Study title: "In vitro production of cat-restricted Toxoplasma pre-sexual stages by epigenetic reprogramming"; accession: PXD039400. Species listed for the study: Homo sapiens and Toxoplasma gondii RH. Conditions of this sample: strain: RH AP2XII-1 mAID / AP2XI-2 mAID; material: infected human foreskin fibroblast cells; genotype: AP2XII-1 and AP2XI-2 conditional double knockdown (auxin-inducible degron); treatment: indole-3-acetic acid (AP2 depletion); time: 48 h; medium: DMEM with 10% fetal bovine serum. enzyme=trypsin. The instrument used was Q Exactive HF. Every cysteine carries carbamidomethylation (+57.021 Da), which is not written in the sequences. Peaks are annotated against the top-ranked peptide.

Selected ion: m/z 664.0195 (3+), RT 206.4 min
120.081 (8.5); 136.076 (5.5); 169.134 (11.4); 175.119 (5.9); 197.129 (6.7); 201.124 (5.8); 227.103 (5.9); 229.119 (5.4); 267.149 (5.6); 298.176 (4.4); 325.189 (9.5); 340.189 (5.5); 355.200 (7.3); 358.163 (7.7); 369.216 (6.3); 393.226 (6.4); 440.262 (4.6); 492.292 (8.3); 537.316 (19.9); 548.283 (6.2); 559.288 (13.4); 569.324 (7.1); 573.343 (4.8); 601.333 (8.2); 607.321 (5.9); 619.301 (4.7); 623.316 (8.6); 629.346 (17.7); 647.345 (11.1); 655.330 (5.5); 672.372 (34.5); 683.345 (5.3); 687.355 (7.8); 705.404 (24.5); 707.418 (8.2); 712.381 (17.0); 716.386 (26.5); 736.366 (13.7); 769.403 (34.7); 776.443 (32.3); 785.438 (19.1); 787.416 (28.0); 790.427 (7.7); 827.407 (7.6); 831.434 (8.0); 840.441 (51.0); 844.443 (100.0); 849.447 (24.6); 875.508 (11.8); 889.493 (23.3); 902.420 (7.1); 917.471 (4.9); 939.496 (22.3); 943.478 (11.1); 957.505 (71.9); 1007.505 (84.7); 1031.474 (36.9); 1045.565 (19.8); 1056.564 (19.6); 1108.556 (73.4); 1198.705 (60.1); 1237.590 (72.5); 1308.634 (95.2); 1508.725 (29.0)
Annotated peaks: 175.12 = y1; 393.23 = y3; 492.29 = y4; 629.35 = y5; 716.39 = y6; 787.42 = y7; 844.44 = y8; 1007.51 = y9; 1108.56 = y10; 1237.59 = y11; 619.30 = y11²⁺; 1308.63 = y12; 197.13 = b2; 298.18 = b3; 369.22 = b4; 569.32 = b6; 769.40 = y7-H2O; 827.41 = y8-NH3; 169.13 = a2; 201.12 = internal VT; 120.08 = imm F; 136.08 = imm Y
Interpretation: PVTALSLAETYGASHVAFR [very strong, 99%]
Modifications: none
Calculated mass: 1989.0320 Da
Backbone bonds with an ion: 15 of 18
Source protein: Transcription initiation factor TFIID subunit 5, putative (BN1205_009680, B9QI17)
Taxon: Toxoplasma gondii
Observed mass: 1989.037 Da